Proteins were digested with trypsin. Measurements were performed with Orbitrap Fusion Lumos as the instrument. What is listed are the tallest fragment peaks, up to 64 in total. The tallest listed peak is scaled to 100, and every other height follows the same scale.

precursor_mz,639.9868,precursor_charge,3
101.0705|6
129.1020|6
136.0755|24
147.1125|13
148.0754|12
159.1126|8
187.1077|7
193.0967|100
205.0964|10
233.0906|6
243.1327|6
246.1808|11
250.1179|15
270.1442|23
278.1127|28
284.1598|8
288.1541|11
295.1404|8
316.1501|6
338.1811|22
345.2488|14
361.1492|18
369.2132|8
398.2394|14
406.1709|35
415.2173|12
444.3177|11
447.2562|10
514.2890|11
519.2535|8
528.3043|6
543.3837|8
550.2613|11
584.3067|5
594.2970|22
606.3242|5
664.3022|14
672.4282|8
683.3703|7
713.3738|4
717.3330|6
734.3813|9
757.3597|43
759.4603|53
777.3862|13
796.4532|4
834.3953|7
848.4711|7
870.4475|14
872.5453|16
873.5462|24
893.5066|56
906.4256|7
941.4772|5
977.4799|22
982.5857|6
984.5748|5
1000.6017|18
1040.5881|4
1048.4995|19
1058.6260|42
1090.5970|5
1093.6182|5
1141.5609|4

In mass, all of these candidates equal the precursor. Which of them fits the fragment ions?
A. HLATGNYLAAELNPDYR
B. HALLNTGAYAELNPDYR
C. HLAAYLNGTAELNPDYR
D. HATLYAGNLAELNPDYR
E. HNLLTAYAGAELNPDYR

Candidate A.

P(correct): 99%
Peak annotations: b7 = 757.3597, Imm-Y = 136.0755, y2 = 338.1811, b6 = 594.2970, y9 = 1048.4995, y5 = 664.3022, b8 = 870.4475, y6 = 777.3862, y4 = 550.2613, y15++ = 834.3953, y7 = 906.4256, b9 = 941.4772, b11 = 1141.5609